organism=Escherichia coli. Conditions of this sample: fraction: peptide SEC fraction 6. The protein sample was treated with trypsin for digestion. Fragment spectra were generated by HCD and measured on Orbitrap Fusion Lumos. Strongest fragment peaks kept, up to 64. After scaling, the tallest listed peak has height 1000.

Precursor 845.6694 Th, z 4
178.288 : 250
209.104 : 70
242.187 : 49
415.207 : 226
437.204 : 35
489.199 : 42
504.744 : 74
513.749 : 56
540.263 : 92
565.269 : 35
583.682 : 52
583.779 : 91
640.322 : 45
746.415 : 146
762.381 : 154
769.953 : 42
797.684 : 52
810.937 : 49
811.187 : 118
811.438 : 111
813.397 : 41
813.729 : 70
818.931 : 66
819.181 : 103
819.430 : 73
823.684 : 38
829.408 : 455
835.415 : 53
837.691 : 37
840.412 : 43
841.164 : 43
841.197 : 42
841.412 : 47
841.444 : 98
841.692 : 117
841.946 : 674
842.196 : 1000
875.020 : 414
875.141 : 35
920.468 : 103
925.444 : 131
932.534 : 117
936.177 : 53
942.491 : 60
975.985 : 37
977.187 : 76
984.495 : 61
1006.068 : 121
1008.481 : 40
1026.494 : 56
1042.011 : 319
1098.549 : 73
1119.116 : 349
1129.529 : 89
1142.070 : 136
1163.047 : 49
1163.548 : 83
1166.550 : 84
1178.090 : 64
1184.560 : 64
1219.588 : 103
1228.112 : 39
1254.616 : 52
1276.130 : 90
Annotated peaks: b2 = 209.10, y9^2+ = 415.21, b9-H2O^2+ = 504.74, b9^2+ = 513.75, b10-H2O^2+ = 540.26, b11-H2O^2+ = 583.78, b12-H2O^2+ = 640.32, b7 = 762.38, b22^3+ = 813.40, b22^3+ 13C = 813.73, y9 = 829.41, y16^2+ = 835.42, prec-H2O^4+ = 841.16, prec-NH3^4+ = 841.41, y18^2+ = 920.47, b8 = 925.44, y10 = 942.49, y19-NH3^2+ = 975.99, y19^2+ = 984.50, b9-H2O = 1008.48, b9 = 1026.49, y20^2+ = 1042.01, y21^2+ = 1098.55, y22^2+ = 1142.07, b21^2+ = 1163.05, b21^2+ 13C = 1163.55, b11-H2O = 1166.55, b11 = 1184.56, b22^2+ = 1219.59, y24^2+ = 1228.11, b23^2+ = 1276.13
Peptide candidates:
1. AHPDVELYTASIDQGLNE(me)HGYIIPGLGDAGDK (very low)